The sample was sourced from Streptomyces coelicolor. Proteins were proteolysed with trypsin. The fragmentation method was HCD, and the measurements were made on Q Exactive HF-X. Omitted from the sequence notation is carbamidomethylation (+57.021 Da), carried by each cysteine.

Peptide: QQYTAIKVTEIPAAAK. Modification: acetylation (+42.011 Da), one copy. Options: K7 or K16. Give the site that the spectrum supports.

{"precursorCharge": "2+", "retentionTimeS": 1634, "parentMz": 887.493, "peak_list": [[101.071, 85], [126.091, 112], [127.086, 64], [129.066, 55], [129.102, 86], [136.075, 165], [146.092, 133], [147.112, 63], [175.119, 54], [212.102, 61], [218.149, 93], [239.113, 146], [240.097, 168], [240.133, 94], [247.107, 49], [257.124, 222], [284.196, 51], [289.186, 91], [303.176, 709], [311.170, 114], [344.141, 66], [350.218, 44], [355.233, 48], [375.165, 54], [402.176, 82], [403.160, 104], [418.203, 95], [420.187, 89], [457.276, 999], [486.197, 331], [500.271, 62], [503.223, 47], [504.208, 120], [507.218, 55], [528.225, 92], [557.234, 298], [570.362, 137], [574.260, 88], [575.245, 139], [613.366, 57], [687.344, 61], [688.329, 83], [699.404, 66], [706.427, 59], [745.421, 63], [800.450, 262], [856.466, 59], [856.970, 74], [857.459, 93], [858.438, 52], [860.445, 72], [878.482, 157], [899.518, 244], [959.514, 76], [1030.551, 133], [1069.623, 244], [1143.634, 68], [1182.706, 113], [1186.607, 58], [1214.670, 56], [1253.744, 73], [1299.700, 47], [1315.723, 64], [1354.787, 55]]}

The assignment to K7 agrees with y5 at 457.276, y8 at 800.450 and y9 at 899.518, while the assignment to K16 does not. The modified site is K7, giving QQYTAIK[+42.0106]VTEIPAAAK.

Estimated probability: 99%
Fragment annotation: 101.07 a1 | 126.09 immonium K(ac)-17 | 129.10 y1-18 | 136.08 immonium Y | 147.11 y1 | 218.15 y2 | 239.11 b2-18 | 240.10 b2-17 | 240.13 PAA internal | 257.12 b2 | 284.20 IK[+42.0106] internal | 289.19 y3 | 311.17 PAAA internal | 355.23 AIK[+42.0106] internal | 402.18 b3-18 | 403.16 b3-17 | 420.19 b3 | 457.28 y5 | 500.27 K[+42.0106]VTE internal | 503.22 b4-18 | 504.21 b4-17 | 570.36 y6 | 574.26 b5-18 | 575.25 b5-17 | 687.34 b6-18 | 688.33 b6-17 | 699.40 y7 | 800.45 y8 | 858.44 b7-17 | 878.48 prec-18^2 | 899.52 y9 | 1069.62 y10 | 1182.71 y11 | 1186.61 b10-18 | 1253.74 y12 | 1299.70 b11-18 | 1354.79 y13